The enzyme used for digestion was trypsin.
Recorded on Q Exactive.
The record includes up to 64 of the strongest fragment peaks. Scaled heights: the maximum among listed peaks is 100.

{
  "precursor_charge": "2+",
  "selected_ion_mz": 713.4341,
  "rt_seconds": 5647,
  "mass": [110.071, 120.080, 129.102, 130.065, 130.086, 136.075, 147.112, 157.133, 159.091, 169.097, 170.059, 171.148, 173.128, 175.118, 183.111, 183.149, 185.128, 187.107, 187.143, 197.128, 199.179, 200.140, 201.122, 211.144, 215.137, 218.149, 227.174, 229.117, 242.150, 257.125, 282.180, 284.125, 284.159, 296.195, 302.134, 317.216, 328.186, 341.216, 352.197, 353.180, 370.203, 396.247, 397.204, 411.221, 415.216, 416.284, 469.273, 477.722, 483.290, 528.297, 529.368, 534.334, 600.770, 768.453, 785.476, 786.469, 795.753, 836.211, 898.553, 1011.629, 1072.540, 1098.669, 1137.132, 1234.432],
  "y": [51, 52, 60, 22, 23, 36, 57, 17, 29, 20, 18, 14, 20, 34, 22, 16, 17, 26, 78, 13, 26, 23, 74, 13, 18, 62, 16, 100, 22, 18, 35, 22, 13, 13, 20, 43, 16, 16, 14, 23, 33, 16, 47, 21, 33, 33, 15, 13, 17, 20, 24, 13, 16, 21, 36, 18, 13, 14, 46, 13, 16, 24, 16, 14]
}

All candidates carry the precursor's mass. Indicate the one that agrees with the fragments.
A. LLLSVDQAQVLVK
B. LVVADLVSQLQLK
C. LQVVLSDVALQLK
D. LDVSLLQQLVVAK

D, sequence LDVSLLQQLVVAK.

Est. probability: 99%
What each peak is: 129.102 -> y1-H2O | 130.086 -> y1-NH3 | 147.112 -> y1 | 200.140 -> y2-H2O | 201.122 -> a2 | 218.149 -> y2 | 229.117 -> b2 | 284.125 -> internal DVS-H2O | 302.134 -> internal DVS | 317.216 -> y3 | 328.186 -> b3 | 341.216 -> internal QLV | 370.203 -> internal LQQ | 397.204 -> b4-H2O | 415.216 -> b4 | 416.284 -> y4 | 469.273 -> internal QQLV | 483.290 -> internal LLQQ | 528.297 -> b5 | 529.368 -> y5 | 768.453 -> y7-NH3 | 785.476 -> y7